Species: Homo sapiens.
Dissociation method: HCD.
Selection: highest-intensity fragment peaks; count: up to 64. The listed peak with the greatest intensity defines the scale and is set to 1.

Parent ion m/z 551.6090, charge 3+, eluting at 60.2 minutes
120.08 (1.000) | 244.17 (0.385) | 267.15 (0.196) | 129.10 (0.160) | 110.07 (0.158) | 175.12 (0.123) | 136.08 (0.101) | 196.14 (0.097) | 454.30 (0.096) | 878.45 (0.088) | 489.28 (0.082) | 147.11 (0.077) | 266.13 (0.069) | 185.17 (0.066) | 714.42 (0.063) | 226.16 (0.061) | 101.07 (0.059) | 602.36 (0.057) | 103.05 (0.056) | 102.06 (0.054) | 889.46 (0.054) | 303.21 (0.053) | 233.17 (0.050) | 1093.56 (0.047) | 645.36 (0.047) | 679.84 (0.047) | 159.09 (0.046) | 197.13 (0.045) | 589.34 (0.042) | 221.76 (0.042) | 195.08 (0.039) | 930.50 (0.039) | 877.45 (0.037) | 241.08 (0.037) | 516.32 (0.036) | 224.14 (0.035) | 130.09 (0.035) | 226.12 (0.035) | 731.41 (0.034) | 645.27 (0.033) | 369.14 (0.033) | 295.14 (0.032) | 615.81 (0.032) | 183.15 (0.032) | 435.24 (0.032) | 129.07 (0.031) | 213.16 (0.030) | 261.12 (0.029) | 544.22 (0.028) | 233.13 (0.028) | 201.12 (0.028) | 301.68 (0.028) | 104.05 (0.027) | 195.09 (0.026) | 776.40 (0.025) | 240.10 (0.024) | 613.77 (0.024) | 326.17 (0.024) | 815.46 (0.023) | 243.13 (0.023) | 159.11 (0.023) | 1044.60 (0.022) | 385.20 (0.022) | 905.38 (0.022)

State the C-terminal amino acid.
Residue: lysine (K).

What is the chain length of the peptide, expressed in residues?
The peptide has 14 residues.

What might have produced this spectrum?
1) FFAGHYDTPYPLPK (confidence 0.99)

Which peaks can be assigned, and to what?
147.11 is y1; 244.17 is y2; 454.30 is y4; 714.42 is y6; 815.46 is y7; 930.50 is y8; 1093.56 is y9; 615.81 is y10++; 679.84 is y12++; 295.14 is b2; 129.10 is y1-H2O; 130.09 is y1-NH3; 226.16 is y2-H2O; 267.15 is a2; 101.07 is internal-AG-CO; 129.07 is internal-AG; 195.09 is internal-GH; 233.13 is internal-PY-CO; 261.12 is internal-PY; 266.13 is internal-AGH; 110.07 is Imm-H; 120.08 is Imm-F; 136.08 is Imm-Y

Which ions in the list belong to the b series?
b2.

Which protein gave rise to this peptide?
Aminopeptidase N (ANPEP, P15144), residues 327 to 340.

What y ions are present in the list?
y1, y2, y4, y6, y7, y8, y9, y10 and y12.